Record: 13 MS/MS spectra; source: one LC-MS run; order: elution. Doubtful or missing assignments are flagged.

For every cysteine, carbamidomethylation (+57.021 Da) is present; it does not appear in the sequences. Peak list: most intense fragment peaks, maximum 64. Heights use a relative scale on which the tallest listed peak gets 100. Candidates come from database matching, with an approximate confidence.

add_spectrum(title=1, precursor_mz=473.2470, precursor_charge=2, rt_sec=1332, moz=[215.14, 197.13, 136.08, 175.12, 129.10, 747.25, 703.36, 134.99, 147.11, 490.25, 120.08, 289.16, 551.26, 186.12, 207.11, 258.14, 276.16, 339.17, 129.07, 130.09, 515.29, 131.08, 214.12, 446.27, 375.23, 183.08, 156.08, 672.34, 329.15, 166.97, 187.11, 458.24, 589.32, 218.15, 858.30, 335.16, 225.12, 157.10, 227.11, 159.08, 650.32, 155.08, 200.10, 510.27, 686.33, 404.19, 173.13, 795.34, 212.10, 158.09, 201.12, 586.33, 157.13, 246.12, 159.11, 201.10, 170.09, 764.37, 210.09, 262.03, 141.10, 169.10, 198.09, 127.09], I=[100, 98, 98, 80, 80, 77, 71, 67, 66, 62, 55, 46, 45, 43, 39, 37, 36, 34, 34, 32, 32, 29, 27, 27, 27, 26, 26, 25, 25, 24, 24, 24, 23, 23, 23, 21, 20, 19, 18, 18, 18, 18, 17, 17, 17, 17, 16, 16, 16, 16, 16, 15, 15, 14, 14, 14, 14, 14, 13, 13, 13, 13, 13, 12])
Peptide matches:
1) EINVDVEK (confidence 98%)
Formula: C40H68N10O16
Monoisotopic mass: 944.4815 Da
Cleavages seen: 6 of 7
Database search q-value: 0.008
Neutral mass: 944.479 Da
Order taken from the database: E1-I2
Fragment assignments: [(215.14, "a2"), (129.10, "y1-H2O"), (703.36, "y6"), (147.11, "y1"), (490.25, "y4"), (258.14, "y2-H2O"), (276.16, "y2"), (339.17, "b3-H2O"), (130.09, "y1-NH3"), (375.23, "y3"), (329.15, "internal-NVD"), (589.32, "y5"), (225.12, "b2-H2O"), (686.33, "y6-NH3")]

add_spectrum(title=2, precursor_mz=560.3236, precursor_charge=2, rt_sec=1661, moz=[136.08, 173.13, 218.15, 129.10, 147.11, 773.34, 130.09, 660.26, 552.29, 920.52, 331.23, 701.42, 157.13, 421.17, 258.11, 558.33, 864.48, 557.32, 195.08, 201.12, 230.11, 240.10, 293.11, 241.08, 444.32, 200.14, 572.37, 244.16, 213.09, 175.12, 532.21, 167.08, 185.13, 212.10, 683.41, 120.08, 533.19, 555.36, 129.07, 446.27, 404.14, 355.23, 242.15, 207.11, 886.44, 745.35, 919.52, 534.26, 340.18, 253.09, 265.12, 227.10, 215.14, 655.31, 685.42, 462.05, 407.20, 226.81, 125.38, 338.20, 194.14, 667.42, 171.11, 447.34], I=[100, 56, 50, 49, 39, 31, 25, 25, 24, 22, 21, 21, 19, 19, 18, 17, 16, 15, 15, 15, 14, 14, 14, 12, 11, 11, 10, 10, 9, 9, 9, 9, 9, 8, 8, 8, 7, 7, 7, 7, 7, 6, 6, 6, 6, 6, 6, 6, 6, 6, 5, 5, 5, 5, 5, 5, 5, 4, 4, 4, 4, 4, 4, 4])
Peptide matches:
1) SISFKPELAK (confidence 90%)
Formula: C52H86N12O15
Monoisotopic mass: 1118.6336 Da
Cleavages seen: 5 of 9
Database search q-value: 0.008
From protein: Non-specific lipid-transfer protein (OLEA9_A070314, A0A8S0R763)
Organism: Olea europaea
Neutral mass: 1118.633 Da
Order taken from the database: S1-I2, S3-F4, K5-E7
Fragment assignments: [(173.13, "a2"), (218.15, "y2"), (129.10, "y1-H2O"), (147.11, "y1"), (130.09, "y1-NH3"), (331.23, "y3"), (201.12, "b2"), (200.14, "y2-H2O"), (120.08, "Imm-F"), (919.52, "y8"), (340.18, "internal-PEL"), (685.42, "y6")]
Probable co-eluting peptide: QEYEQLIAK, 2+, precursor 561.30. Ions: b2 258.11, b3 421.17, y4 444.32, y5 572.37, y6 701.42, y7 864.48

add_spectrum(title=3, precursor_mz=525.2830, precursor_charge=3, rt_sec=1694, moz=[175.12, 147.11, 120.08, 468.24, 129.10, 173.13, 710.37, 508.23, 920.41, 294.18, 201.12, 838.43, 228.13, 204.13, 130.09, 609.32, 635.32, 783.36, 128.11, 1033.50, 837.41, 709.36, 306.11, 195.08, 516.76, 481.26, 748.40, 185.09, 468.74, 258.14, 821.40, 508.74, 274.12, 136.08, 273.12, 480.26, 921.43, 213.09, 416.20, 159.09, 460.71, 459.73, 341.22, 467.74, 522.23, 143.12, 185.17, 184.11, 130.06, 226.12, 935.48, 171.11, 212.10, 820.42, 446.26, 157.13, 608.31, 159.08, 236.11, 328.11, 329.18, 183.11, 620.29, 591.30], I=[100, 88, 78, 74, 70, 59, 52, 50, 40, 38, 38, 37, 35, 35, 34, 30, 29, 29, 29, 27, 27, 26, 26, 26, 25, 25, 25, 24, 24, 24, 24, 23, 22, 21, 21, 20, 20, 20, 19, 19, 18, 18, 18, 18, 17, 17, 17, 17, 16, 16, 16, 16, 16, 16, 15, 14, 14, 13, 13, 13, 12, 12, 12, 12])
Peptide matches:
1) VTGVAILHYSNSQGK (confidence 99%)
Formula: C69H112N20O22
Monoisotopic mass: 1572.8260 Da
Cleavages seen: 9 of 14
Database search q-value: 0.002
Neutral mass: 1572.827 Da
Order taken from the database: V1-T2, A5-I6, S10-Q13
Fragment assignments: [(147.11, "y1"), (129.10, "y1-H2O"), (173.13, "a2"), (920.41, "y8"), (201.12, "b2"), (228.13, "internal-GVA"), (204.13, "y2"), (130.09, "y1-NH3"), (609.32, "y11++"), (783.36, "y7"), (1033.50, "y9"), (258.14, "b3"), (508.74, "y9-NH3++"), (136.08, "Imm-Y"), (273.12, "internal-SQG"), (460.71, "y8++"), (341.22, "internal-GVAI"), (329.18, "internal-TGVA"), (183.11, "b2-H2O"), (620.29, "y6")]

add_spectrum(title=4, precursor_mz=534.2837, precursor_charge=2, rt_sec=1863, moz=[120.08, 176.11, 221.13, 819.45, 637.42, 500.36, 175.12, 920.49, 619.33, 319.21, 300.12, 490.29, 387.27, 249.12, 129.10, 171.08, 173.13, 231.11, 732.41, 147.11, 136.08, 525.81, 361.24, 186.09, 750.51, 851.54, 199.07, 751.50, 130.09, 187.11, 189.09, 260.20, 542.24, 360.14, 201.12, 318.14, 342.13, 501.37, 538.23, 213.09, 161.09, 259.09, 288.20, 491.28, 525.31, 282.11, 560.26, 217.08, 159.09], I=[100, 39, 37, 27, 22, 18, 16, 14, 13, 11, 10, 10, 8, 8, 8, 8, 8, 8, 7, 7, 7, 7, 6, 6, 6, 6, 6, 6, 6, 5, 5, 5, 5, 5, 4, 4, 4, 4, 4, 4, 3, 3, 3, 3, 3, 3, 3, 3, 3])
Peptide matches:
1) FTSLEETLK (confidence 99%)
Formula: C48H78N10O17
Monoisotopic mass: 1066.5546 Da
Cleavages seen: 8 of 8
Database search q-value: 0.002
From protein: Dihydroflavonol 4-reductase (OLEA9_A025790, A0A8S0U5I4)
Organism: Olea europaea
Neutral mass: 1066.553 Da
Order taken from the database: none
Fragment assignments: [(120.08, "Imm-F"), (221.13, "a2"), (819.45, "y7"), (920.49, "y8"), (619.33, "y5"), (490.29, "y4"), (249.12, "b2"), (129.10, "y1-H2O"), (171.08, "internal-TS-H2O"), (173.13, "internal-SL-CO"), (231.11, "b2-H2O"), (732.41, "y6"), (147.11, "y1"), (361.24, "y3"), (130.09, "y1-NH3"), (189.09, "internal-TS"), (260.20, "y2"), (360.14, "internal-EET"), (201.12, "internal-SL"), (318.14, "b3-H2O"), (342.13, "internal-EET-H2O"), (161.09, "internal-TS-CO"), (259.09, "internal-EE")]

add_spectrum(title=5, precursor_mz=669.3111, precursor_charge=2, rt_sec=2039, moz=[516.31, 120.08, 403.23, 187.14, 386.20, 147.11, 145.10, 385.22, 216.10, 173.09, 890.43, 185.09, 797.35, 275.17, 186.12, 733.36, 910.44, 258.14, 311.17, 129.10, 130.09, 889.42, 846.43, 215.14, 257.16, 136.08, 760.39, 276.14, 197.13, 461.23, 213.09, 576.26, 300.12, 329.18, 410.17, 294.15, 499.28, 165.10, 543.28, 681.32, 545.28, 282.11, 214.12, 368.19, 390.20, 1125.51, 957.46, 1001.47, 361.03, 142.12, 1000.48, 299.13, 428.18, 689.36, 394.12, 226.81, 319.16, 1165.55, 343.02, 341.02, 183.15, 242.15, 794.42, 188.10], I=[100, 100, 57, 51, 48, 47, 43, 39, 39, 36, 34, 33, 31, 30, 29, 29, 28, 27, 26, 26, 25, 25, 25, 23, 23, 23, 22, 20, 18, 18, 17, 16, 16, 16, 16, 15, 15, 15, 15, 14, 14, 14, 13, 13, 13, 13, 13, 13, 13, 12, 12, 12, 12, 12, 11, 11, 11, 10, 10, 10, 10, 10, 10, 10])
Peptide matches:
1) DPSQLGMSIDM(ox)K (confidence 95%)
Formula: C54H92N14O21S2
Monoisotopic mass: 1336.6003 Da
Cleavages seen: 6 of 11
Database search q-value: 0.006
From protein: Bifunctional inhibitor/plant lipid transfer protein/seed storage helical domain-containing protein (OLEA9_A080790, A0A8S0UXH5)
Organism: Olea europaea
Neutral mass: 1336.608 Da
Order taken from the database: D1-P2, G6-D10
Fragment assignments: [(147.11, "y1"), (185.09, "a2"), (797.35, "y7"), (733.36, "y7-CH4SO"), (910.44, "y8"), (129.10, "y1-H2O"), (130.09, "y1-NH3"), (846.43, "y8-CH4SO"), (276.14, "y2-H2O"), (213.09, "b2"), (300.12, "b3"), (410.17, "b4-H2O"), (294.15, "y2"), (282.11, "b3-H2O"), (1125.51, "y10"), (428.18, "b4")]

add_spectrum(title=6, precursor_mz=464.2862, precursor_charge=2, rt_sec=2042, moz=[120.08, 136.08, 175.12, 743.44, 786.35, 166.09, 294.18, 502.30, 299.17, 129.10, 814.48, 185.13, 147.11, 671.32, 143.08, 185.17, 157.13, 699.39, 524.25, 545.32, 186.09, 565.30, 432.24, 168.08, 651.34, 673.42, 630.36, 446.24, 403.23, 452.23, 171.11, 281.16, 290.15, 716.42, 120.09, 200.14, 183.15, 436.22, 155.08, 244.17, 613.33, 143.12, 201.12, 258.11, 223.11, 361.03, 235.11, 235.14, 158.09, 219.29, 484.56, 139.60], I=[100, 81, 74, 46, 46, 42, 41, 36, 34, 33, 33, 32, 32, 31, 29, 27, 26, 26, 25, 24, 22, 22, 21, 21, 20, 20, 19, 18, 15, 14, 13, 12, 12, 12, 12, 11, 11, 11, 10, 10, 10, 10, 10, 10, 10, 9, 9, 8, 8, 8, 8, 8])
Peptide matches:
1) LALQVLDR (confidence 99%)
Formula: C41H74N12O12
Monoisotopic mass: 926.5549 Da
Cleavages seen: 7 of 7
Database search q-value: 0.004
From protein: SGNH hydrolase-type esterase domain-containing protein (OLEA9_A027421, A0A8S0RJW1)
Organism: Olea europaea
Neutral mass: 926.558 Da
Order taken from the database: none
Fragment assignments: [(175.12, "y1"), (743.44, "y6"), (502.30, "y4"), (814.48, "y7"), (185.13, "b2"), (157.13, "a2"), (630.36, "y5"), (403.23, "y3"), (290.15, "y2"), (613.33, "y5-NH3"), (158.09, "y1-NH3")]

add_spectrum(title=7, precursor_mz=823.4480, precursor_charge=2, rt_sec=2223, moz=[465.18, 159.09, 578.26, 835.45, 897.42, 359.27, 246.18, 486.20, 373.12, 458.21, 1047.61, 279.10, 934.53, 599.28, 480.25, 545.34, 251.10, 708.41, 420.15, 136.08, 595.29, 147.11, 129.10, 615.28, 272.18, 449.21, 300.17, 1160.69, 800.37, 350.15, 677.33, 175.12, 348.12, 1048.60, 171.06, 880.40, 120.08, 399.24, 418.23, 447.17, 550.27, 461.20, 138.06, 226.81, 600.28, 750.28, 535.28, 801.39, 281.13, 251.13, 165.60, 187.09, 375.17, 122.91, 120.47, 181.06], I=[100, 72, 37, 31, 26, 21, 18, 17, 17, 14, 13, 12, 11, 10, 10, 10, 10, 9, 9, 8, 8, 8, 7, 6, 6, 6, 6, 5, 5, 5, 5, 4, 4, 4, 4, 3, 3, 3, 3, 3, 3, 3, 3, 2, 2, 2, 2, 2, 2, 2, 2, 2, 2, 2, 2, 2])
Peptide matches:
1) (pyro)-QGGM(ox)ILIVPQGAHAVR (confidence 90%)
Formula: C72H120N22O20S
Monoisotopic mass: 1644.8770 Da
Cleavages seen: 6 of 15
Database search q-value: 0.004
Neutral mass: 1644.881 Da
Order taken from the database: Q1-M4, P9-V15
Fragment assignments: [(835.45, "y8"), (486.20, "b5"), (373.12, "b4"), (458.21, "a5"), (1047.61, "y10"), (934.53, "y9"), (599.28, "b6"), (1160.69, "y11"), (175.12, "y1"), (418.23, "y8++")]

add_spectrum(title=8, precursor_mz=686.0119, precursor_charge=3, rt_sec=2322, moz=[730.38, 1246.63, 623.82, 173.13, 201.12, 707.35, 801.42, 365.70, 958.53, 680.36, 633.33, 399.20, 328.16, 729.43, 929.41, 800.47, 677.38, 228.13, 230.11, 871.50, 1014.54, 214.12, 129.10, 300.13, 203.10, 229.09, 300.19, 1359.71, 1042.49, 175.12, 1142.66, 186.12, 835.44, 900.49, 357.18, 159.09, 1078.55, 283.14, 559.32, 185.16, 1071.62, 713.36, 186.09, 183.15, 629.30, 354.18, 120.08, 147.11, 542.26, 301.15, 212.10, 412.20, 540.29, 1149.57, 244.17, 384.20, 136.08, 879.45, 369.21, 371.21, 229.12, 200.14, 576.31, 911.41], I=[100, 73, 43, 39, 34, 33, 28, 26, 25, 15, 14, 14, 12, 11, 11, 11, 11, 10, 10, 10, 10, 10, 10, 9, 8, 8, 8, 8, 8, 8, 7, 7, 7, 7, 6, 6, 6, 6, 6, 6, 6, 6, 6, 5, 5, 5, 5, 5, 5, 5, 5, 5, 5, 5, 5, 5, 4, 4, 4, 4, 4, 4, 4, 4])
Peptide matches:
1) LDQGQSWNINVAPGTTQAR (confidence 99%)
Formula: C87H138N28O30
Monoisotopic mass: 2055.0134 Da
Cleavages seen: 11 of 18
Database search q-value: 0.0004
From protein: Thaumatin-like protein (E3SU11)
Organism: Olea europaea
Neutral mass: 2055.014 Da
Order taken from the database: L1-D2, G4-Q5, S6-N8, T15-A18
Fragment assignments: [(730.38, "y7"), (201.12, "a2"), (801.42, "y8"), (365.70, "y7++"), (633.33, "y6"), (929.41, "b8"), (1014.54, "y10"), (1042.49, "b9"), (175.12, "y1"), (900.49, "y9"), (357.18, "b3"), (159.09, "Imm-W"), (283.14, "internal-TQA-H2O"), (713.36, "y7-NH3"), (542.26, "b5"), (301.15, "internal-TQA"), (229.12, "b2"), (576.31, "y5"), (911.41, "b8-H2O")]

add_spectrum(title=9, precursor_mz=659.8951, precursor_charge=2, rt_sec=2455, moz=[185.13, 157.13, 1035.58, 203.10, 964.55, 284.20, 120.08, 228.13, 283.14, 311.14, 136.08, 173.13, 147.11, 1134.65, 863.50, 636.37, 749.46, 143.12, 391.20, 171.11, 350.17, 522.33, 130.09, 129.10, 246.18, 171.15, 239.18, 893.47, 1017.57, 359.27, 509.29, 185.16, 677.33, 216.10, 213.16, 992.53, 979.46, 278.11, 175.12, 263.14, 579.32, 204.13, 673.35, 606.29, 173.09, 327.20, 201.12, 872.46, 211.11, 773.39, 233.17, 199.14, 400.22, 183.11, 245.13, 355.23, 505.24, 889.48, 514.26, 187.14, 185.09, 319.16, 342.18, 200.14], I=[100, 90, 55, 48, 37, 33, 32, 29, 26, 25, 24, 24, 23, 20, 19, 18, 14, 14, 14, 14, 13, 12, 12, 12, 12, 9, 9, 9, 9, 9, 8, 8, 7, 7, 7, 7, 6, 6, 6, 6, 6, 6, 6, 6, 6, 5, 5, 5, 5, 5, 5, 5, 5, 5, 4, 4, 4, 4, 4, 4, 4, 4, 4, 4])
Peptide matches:
1) ALVATNLNYLVK (confidence 99%)
Formula: C61H103N15O17
Monoisotopic mass: 1317.7656 Da
Cleavages seen: 10 of 11
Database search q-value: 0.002
From protein: glucan endo-1,3-beta-D-glucosidase (OLEA9_A044787, A0A8S0P6Z0)
Organism: Olea europaea
Neutral mass: 1317.776 Da
Order taken from the database: A1-L2
Fragment assignments: [(185.13, "b2"), (157.13, "a2"), (1035.58, "y9"), (964.55, "y8"), (284.20, "b3"), (228.13, "internal-NL"), (136.08, "Imm-Y"), (147.11, "y1"), (1134.65, "y10"), (863.50, "y7"), (636.37, "y5"), (749.46, "y6"), (143.12, "internal-VA-CO"), (391.20, "internal-LNY"), (171.11, "internal-VA"), (522.33, "y4"), (130.09, "y1-NH3"), (129.10, "y1-H2O"), (246.18, "y2"), (1017.57, "y9-H2O"), (359.27, "y3"), (509.29, "y9-H2O++"), (185.16, "internal-LV-CO"), (216.10, "internal-TN"), (213.16, "internal-LV"), (278.11, "internal-NY"), (173.09, "internal-AT"), (400.22, "internal-ATNL"), (355.23, "b4"), (505.24, "internal-NLNY"), (342.18, "internal-NLN"), (200.14, "internal-NL-CO")]

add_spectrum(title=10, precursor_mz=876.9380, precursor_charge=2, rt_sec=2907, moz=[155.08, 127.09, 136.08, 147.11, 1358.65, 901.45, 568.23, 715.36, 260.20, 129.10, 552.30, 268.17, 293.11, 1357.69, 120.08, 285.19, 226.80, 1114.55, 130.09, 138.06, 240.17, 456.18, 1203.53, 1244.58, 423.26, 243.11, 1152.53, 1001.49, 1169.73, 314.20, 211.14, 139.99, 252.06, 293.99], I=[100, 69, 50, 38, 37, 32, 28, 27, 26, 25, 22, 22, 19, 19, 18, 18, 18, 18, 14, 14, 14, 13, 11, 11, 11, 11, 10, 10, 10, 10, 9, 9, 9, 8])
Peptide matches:
1) GPLQNENVWYEYIK (confidence 99%)
Formula: C82H117N19O24
Monoisotopic mass: 1751.8519 Da
Cleavages seen: 9 of 13
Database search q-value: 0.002
From protein: Ricin B, lectin domain, Glycoside hydrolase (OLEA9_A045897, A0A8S0R3V0)
Organism: Olea europaea
Neutral mass: 1751.861 Da
Order taken from the database: G1-P2, Q4-E6, N7-V8
Fragment assignments: [(155.08, "b2"), (127.09, "a2"), (136.08, "Imm-Y"), (147.11, "y1"), (901.45, "y6"), (715.36, "y5"), (260.20, "y2"), (129.10, "y1-H2O"), (552.30, "y4"), (268.17, "b3"), (293.11, "internal-YE"), (1114.55, "y8"), (130.09, "y1-NH3"), (240.17, "a3"), (456.18, "internal-YEY"), (423.26, "y3"), (243.11, "internal-QN"), (211.14, "internal-PL")]

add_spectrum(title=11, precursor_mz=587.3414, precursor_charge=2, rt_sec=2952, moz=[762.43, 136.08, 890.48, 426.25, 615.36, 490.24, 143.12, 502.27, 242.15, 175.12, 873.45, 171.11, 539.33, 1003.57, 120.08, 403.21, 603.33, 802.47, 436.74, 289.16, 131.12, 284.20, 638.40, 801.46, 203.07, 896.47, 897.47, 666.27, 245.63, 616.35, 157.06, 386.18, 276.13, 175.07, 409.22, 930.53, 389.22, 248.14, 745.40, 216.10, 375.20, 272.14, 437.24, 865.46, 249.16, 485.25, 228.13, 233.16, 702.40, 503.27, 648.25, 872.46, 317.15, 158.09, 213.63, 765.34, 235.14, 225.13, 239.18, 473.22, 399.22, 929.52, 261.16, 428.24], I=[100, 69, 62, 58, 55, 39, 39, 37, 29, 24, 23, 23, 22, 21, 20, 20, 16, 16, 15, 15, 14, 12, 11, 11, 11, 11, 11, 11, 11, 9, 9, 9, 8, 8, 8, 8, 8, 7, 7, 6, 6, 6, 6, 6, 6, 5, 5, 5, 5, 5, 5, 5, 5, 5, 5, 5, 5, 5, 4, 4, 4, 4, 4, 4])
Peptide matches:
1) GIIQFLVNNR (confidence 99%)
Formula: C53H88N16O14
Monoisotopic mass: 1172.6666 Da
Cleavages seen: 8 of 9
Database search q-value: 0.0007
Neutral mass: 1172.668 Da
Order taken from the database: G1-I2
Fragment assignments: [(762.43, "y6"), (890.48, "y7"), (615.36, "y5"), (143.12, "a2"), (502.27, "y4"), (242.15, "internal-IQ"), (175.12, "y1"), (873.45, "y7-NH3"), (171.11, "b2"), (1003.57, "y8"), (120.08, "Imm-F"), (403.21, "y3"), (289.16, "y2"), (284.20, "b3"), (386.18, "y3-NH3"), (276.13, "internal-QF"), (389.22, "internal-IQF"), (248.14, "internal-QF-CO"), (745.40, "y6-NH3"), (272.14, "y2-NH3"), (437.24, "y7-NH3++"), (233.16, "internal-FL-CO"), (158.09, "y1-NH3"), (261.16, "internal-FL")]
Probable co-eluting peptide: SDTSQFVQYVLPAM(ox)R, 3+, precursor 586.62. Ions: b2 203.07, y4 490.24, y5 603.33, b6 666.27, y6 702.40, b7 765.34, y7 865.46

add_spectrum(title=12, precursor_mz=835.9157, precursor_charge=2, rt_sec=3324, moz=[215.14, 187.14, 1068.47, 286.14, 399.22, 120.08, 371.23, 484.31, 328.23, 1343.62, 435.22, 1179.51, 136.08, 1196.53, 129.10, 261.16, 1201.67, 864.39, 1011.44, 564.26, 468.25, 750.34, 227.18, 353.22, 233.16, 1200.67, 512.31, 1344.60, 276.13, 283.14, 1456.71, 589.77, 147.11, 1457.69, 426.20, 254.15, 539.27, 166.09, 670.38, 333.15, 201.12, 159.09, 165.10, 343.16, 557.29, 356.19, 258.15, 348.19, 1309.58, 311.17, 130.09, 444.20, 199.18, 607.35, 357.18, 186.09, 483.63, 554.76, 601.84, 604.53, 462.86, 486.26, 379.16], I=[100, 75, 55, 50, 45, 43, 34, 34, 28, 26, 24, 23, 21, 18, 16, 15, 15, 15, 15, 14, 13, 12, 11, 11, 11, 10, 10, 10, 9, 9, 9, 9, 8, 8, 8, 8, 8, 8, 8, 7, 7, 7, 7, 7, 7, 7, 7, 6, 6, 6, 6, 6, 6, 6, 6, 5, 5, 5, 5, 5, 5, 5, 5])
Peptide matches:
1) LTIDNTSQYSISNSK (confidence 75%)
Neutral mass: 1669.817 Da
Fragment assignments: [(215.14, "b2"), (187.14, "a2"), (328.23, "b3"), (1343.62, "y12"), (435.22, "y4"), (136.08, "Imm-Y"), (129.10, "y1-H2O"), (1456.71, "y13"), (147.11, "y1"), (539.27, "b5-H2O"), (343.16, "internal-IDN"), (557.29, "b5"), (348.19, "y3"), (130.09, "y1-NH3")]

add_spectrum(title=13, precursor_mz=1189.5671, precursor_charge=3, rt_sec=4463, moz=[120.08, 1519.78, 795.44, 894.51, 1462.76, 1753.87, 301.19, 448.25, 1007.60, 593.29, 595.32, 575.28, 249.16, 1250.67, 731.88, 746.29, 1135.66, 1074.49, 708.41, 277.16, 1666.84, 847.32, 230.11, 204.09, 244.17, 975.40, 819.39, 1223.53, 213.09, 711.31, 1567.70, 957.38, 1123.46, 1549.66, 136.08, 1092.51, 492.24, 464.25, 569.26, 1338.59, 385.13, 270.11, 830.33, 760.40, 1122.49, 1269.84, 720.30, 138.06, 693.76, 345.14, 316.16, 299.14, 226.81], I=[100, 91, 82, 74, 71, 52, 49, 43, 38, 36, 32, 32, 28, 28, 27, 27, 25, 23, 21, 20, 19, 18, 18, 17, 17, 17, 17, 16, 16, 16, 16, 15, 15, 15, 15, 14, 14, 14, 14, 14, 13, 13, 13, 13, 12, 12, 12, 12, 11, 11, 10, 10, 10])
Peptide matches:
1) YLSGATPESWMDTQFVSFGPDDQLVSLFFGPK (confidence 99%)
Formula: C166H236N36O50S
Monoisotopic mass: 3565.6752 Da
Cleavages seen: 22 of 31
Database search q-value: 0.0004
From protein: AB hydrolase-1 domain-containing protein (OLEA9_A059030, A0A8S0R9R4)
Organism: Olea europaea
Neutral mass: 3565.679 Da
Order taken from the database: Y1-L2, S3-A5, P7-E8, S9-W10, T13-Q14, F15-V16, P20-D21, P31-K32
Fragment assignments: [(120.08, "Imm-F"), (1519.78, "y14"), (795.44, "y7"), (894.51, "y8"), (1462.76, "y13"), (1753.87, "y16"), (301.19, "y3"), (448.25, "y4"), (1007.60, "y9"), (593.29, "b6"), (595.32, "y5"), (575.28, "b6-H2O"), (249.16, "a2"), (1250.67, "y11"), (731.88, "y13++"), (746.29, "internal-PESWMD"), (1135.66, "y10"), (1074.49, "b10-H2O"), (708.41, "y6"), (277.16, "b2"), (1666.84, "y15"), (230.11, "internal-TQ"), (244.17, "y2"), (819.39, "b8"), (1223.53, "b11"), (213.09, "internal-PD"), (1567.70, "b14"), (1549.66, "b14-H2O"), (136.08, "Imm-Y"), (1092.51, "b10"), (492.24, "b5"), (464.25, "a5"), (1338.59, "b12"), (385.13, "internal-GPDD"), (270.11, "internal-GPD"), (760.40, "y14++"), (345.14, "internal-DTQ")]

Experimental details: The sample originates from Olea europaea subsp. europaea. Conditions of this sample: strain: cultivar Galega vulgar, embryogenic line; material: conditioned culture medium (secretome). Digestion was done with trypsin. Measurements were performed with Orbitrap Exploris 240 as the instrument.